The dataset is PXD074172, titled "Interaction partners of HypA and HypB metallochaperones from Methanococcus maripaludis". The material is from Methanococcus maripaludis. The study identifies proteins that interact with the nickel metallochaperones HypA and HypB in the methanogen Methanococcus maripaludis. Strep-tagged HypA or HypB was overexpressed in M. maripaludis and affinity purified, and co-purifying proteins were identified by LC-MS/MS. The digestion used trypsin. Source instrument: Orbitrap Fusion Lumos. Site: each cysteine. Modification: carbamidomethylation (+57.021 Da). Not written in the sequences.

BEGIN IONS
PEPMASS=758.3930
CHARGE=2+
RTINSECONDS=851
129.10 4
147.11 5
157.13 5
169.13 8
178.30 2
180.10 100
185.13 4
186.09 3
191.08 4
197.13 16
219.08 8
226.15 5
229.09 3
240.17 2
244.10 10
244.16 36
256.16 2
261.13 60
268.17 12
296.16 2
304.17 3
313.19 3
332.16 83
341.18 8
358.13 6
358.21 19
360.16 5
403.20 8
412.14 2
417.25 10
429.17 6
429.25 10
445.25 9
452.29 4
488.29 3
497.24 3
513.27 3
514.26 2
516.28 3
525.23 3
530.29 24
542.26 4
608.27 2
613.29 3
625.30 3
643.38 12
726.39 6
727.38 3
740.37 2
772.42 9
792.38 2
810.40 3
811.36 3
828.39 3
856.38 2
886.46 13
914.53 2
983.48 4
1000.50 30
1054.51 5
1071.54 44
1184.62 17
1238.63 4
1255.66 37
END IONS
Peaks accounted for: 147.11 is y(1) +K, 244.16 is y(2) +P, 358.21 is y(3) +N, 429.25 is y(4) +A, 530.29 is y(5) +T, 643.38 is y(6) +I, 772.42 is y(7) +E, 886.46 is y(8) +N, 1000.50 is y(9) +N, 1071.54 is y(10) +A, 1184.62 is y(11) +L, 1255.66 is y(12) +A, 261.13 is b(2) +LM[Oxidation], 332.16 is b(3) +A, 445.25 is b(4) +L, 516.28 is b(5) +A, 129.10 is y(1)-H2O, 226.15 is y(2)-H2O, 341.18 is y(3)-NH3, 513.27 is y(5)-NH3, 983.48 is y(9)-NH3, 1054.51 is y(10)-NH3, 1238.63 is y(12)-NH3, 197.13 is b(2)-CH4SO, 268.17 is b(3)-CH4SO, 452.29 is b(5)-CH4SO, 856.38 is b(8)-NH3, 304.17 is a(3), 417.25 is a(4), 488.29 is a(5), 726.39 is prec-CH4SO^2+, 157.13 is int AL-CO, 185.13 is int AL, 186.09 is int AN, 191.08 is int M[Oxidation]A-CO, 219.08 is int M[Oxidation]A, 229.09 is int NN, 256.16 is int ALA, 358.13 is int NNE, 403.20 is int M[Oxidation]ALA, 429.17 is int ANNE
What it could be:
- LM[Oxidation]ALANNEITANPK [secure]
Modified residues: oxidation on M2; Formula: C64H110N18O22S; Theoretical neutral mass: 1514.7763 Da; Explained intensity: 76%